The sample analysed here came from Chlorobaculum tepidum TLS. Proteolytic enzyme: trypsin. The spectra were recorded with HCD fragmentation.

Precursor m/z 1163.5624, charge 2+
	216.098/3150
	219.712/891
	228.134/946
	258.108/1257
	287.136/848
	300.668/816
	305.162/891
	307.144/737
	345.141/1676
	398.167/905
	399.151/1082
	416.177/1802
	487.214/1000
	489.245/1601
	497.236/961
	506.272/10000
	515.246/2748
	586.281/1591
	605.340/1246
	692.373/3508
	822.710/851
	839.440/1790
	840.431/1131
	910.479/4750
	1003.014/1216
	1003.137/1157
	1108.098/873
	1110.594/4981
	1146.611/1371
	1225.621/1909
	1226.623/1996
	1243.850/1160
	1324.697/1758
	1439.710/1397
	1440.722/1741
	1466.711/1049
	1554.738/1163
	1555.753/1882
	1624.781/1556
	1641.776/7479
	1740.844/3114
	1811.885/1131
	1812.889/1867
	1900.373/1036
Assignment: AVSQEAVSDDVDSIAFSVPSFR
Assignment confidence: near certain, 99%
Lower-ranked matches: n/a
Error: -1.0 ppm | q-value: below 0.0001 | From protein: Phenylalanine--tRNA ligase beta subunit (pheT, Q8KEF9) | Measured neutral mass: 2325.110 Da
Interpreted peaks: 216.098 -> internal SQ | 258.108 -> internal QE | 305.162 -> y2-NH3 | 345.141 -> internal SQE | 416.177 -> internal SQEA | 489.245 -> y4-NH3 | 497.236 -> b5-H2O | 506.272 -> y4 | 515.246 -> b5 | 586.281 -> b6 | 605.340 -> y5 | 692.373 -> y6 | 839.440 -> y7 | 910.479 -> y8 | 1110.594 -> y10 | 1225.621 -> y11 | 1226.623 -> y11 iso1 | 1324.697 -> y12 | 1439.710 -> y13 | 1440.722 -> y13 iso1 | 1554.738 -> y14 | 1555.753 -> y14 iso1 | 1641.776 -> y15 | 1740.844 -> y16 | 1811.885 -> y17 | 1812.889 -> y17 iso1